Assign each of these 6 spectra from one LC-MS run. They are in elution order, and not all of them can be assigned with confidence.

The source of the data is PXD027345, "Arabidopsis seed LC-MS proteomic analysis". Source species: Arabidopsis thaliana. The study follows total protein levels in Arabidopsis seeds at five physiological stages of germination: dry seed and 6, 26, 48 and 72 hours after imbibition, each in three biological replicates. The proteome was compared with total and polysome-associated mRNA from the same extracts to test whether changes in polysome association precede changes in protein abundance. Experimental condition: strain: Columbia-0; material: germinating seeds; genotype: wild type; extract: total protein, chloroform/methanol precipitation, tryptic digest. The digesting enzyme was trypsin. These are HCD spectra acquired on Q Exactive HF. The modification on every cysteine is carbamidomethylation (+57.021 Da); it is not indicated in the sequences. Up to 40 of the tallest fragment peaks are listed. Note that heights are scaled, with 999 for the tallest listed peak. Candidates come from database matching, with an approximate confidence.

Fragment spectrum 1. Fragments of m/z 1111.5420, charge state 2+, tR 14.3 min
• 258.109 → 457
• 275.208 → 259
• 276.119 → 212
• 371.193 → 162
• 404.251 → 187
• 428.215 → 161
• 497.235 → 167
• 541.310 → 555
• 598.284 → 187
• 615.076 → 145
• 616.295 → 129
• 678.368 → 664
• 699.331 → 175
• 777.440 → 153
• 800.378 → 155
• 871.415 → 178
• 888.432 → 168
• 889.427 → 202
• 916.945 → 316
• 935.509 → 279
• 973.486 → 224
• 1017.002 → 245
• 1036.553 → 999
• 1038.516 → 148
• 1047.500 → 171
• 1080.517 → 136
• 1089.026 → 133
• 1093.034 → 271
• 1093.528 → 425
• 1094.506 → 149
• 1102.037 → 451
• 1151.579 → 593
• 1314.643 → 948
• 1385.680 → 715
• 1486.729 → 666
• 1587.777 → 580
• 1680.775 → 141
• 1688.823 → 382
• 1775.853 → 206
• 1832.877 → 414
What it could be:
1. TSSLGSTTTAYDTGTVHHEKK as its M+1 isotope, 0.99
Molecular formula: C93H149N27O36
Explained intensity: 81%
Protein's organism: Arabidopsis thaliana
Assigned peaks:
275.208	y2
404.251	y3
541.310	y4
678.368	y5
777.440	y6
935.509	y8
1036.553	y9
1151.579	y10
1314.643	y11
1385.680	y12
1486.729	y13
1587.777	y14
1688.823	y15
1775.853	y16
888.432	y16^2+
1832.877	y17
916.945	y17^2+
973.486	y18^2+
1017.002	y19^2+
276.119	b3
1680.775	b17
258.109	b3-H2O
371.193	b4-H2O
428.215	b5-H2O
616.295	b7-H2O
889.427	b10-H2O
1102.037	p-H2O^2+

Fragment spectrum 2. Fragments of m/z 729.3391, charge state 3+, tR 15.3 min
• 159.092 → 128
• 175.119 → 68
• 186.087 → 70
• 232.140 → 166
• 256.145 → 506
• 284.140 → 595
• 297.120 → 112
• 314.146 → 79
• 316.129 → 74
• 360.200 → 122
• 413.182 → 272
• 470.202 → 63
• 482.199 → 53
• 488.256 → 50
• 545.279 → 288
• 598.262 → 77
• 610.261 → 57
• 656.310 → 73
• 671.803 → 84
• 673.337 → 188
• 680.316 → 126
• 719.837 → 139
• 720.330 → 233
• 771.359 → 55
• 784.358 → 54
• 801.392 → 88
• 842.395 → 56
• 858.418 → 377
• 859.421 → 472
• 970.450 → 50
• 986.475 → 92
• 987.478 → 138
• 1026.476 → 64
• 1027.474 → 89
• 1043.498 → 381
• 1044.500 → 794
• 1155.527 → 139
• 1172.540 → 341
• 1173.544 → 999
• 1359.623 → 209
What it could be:
1. DEKEEHEKASLEDIHGYR as its M+1 isotope, 0.40
Assigned peaks:
175.119	y1
545.279	y9^2+
842.395	y14^2+
316.129	b5^2+
1026.476	y17-H2O^2+

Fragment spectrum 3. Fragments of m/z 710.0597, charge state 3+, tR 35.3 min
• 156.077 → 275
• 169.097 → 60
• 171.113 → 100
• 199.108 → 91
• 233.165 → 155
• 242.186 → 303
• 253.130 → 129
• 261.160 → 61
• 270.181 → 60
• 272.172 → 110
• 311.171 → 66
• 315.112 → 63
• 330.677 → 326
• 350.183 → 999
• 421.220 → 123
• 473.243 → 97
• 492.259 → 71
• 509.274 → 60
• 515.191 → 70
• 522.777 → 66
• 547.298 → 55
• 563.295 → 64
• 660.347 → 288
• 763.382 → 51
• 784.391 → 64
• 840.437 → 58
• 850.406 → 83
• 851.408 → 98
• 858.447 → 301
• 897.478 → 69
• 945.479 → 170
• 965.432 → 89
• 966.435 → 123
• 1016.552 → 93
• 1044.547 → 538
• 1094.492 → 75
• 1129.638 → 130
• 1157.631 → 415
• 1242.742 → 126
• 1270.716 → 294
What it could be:
1. FIEAQREAVILPTPAAAPPH, 0.99
Molecular formula: C98H154N26O27
Explained intensity: 78%
Assigned peaks:
156.077	y1
253.130	y2
350.183	y3
421.220	y4
492.259	y5
563.295	y6
660.347	y7
330.677	y7^2+
858.447	y9
261.160	b2
945.479	b8
473.243	b8^2+
1044.547	b9
522.777	b9^2+
1157.631	b10
1270.716	b11
840.437	y9-H2O
233.165	a2
1016.552	a9
1129.638	a10
169.097	internal PA
171.113	internal AV
199.108	internal PT
311.171	internal PAAA
509.274	internal PTPAAA

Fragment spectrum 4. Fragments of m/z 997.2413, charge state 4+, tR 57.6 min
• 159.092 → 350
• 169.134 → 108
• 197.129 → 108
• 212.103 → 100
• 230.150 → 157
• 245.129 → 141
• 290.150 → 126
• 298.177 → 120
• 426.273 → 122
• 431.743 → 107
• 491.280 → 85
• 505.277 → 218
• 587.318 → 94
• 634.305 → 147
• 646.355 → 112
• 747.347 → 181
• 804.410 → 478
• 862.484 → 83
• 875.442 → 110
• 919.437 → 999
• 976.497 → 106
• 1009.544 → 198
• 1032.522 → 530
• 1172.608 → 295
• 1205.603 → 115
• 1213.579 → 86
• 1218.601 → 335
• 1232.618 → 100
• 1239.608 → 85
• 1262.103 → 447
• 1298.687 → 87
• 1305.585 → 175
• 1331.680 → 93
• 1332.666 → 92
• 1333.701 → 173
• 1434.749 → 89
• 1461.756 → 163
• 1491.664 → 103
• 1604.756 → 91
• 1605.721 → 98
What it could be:
1. AAFPVTKPPGANFYPPDMDKMEFTLWLN(+0.98)GLTEEQK as its M+2 isotope, 0.90
Molecular formula: C184H271N41O54S2
Explained intensity: 62%
Assigned peaks:
634.305	y5
804.410	y7
919.437	y8
1032.522	y9
1218.601	y10
1331.680	y11
1262.103	y21^2+
290.150	b3
587.318	b6
1298.687	b13
1461.756	b14
169.134	internal PV-CO
197.129	internal PV
230.150	internal TK
245.129	internal FP
298.177	internal PVT
426.273	internal PVTK
159.092	W immonium

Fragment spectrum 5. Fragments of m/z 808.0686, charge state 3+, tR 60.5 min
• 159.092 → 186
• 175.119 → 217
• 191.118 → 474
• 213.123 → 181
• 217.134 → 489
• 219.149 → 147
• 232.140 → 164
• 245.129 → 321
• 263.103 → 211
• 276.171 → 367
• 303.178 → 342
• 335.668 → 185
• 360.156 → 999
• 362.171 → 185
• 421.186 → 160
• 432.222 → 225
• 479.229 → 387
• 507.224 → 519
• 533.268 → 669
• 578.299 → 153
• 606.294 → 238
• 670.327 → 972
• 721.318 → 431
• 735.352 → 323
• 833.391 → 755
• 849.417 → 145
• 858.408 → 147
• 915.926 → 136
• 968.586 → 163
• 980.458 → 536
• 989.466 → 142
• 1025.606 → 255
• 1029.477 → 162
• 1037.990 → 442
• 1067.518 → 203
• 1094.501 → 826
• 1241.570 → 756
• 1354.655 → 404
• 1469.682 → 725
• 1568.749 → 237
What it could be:
1. AFKPFDFVDLFNFYHTEAGR as its M+1 isotope, 0.99
Molecular formula: C117H157N27O30
Explained intensity: 88%
Assigned peaks:
175.119	y1
232.140	y2
303.178	y3
432.222	y4
533.268	y5
670.327	y6
335.668	y6^2+
833.391	y7
980.458	y8
1094.501	y9
1241.570	y10
1354.655	y11
1469.682	y12
735.352	y12^2+
1568.749	y13
858.408	y14^2+
915.926	y15^2+
989.466	y16^2+
1037.990	y17^2+
1067.518	b9
1029.477	y17-NH3^2+
191.118	a2
217.134	internal PF-CO
245.129	internal PF
263.103	internal FD
276.171	internal FK
360.156	internal PFD
362.171	internal DFV
507.224	internal PFDF
606.294	internal PFDFV
721.318	internal PFDFVD

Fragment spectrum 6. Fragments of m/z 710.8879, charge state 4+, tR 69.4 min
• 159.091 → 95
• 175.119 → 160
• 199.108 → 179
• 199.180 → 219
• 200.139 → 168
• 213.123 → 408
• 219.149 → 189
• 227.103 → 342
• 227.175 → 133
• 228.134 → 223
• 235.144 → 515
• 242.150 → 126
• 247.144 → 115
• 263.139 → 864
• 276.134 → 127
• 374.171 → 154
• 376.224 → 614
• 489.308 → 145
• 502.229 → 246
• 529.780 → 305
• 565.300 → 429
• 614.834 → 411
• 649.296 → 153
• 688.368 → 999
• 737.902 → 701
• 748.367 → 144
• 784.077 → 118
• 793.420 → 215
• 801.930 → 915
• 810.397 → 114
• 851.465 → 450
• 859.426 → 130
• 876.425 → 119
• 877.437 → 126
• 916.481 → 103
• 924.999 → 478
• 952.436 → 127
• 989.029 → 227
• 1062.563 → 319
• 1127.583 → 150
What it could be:
1. VYLLPEFQFVQVFVAGVQAPSMGRR as its M+2 isotope, 0.99
Molecular formula: C133H204N34O33S
Explained intensity: 88%
Assigned peaks:
175.119	y1
529.780	y10^2+
565.300	y11^2+
614.834	y12^2+
688.368	y13^2+
737.902	y14^2+
801.930	y15^2+
851.465	y16^2+
924.999	y17^2+
989.029	y18^2+
1062.563	y19^2+
784.077	y21^3+
263.139	b2
376.224	b3
489.308	b4
793.420	y15-NH3^2+
916.481	y17-NH3^2+
235.144	a2
199.108	internal PE-CO
199.180	internal LL-CO
200.139	internal VQ-CO
219.149	internal FV-CO
227.103	internal PE
227.175	internal LL
228.134	internal VQ
247.144	internal FV
276.134	internal FQ
374.171	internal PEF
502.229	internal PEFQ
649.296	internal PEFQF
748.367	internal PEFQFV